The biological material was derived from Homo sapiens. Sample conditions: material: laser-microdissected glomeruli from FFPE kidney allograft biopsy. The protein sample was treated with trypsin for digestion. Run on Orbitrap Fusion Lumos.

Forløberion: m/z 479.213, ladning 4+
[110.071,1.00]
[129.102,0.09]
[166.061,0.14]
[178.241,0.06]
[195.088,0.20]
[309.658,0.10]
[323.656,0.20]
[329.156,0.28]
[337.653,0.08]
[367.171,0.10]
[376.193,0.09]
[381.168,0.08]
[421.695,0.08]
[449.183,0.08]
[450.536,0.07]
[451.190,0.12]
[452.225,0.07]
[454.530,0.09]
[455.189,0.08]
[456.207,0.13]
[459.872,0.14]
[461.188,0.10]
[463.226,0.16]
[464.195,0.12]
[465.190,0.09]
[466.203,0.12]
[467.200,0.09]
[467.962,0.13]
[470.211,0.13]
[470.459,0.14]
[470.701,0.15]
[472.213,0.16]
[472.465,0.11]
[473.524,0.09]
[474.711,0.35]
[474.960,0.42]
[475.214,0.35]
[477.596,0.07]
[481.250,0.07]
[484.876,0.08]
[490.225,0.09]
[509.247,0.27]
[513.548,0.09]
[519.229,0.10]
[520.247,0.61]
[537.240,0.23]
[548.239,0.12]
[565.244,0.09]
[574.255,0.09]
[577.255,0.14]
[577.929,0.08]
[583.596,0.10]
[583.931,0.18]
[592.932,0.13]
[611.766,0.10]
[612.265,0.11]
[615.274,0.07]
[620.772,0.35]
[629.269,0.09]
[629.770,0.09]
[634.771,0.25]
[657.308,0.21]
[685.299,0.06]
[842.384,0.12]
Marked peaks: 376.193 (y4), 463.226 (y5), 520.247 (y6), 657.308 (y7), 329.156 (y7++), 842.384 (y9), 421.695 (y9++), 490.225 (y10++), 577.255 (y12++), 634.771 (y13++), 592.932 (y19+++), 195.088 (b2), 452.225 (b5), 509.247 (b6), 323.656 (b7++), 381.168 (b8++), 565.244 (b12++), 629.269 (b13++), 513.548 (b16+++), 481.250 (a6), 474.711 (precursor-H2O++++), 474.960 (precursor-NH3++++), 110.071 (immonium H), 475.214 (precursor-NH3++++ isotope), 629.770 (b13++ isotope)
Interpretation: HGSGLGHS[+27.9949]SSHGQHGSGSGR
Reliability: possible, 40%
Other candidates: HGS[+27.9949]GLGHSSSHGQHGSGSGR (unlikely, 35%); HGSGLGHSSS[+27.9949]HGQHGSGSGR (unlikely, 5%)
Too few site-determining ions to place the modification firmly.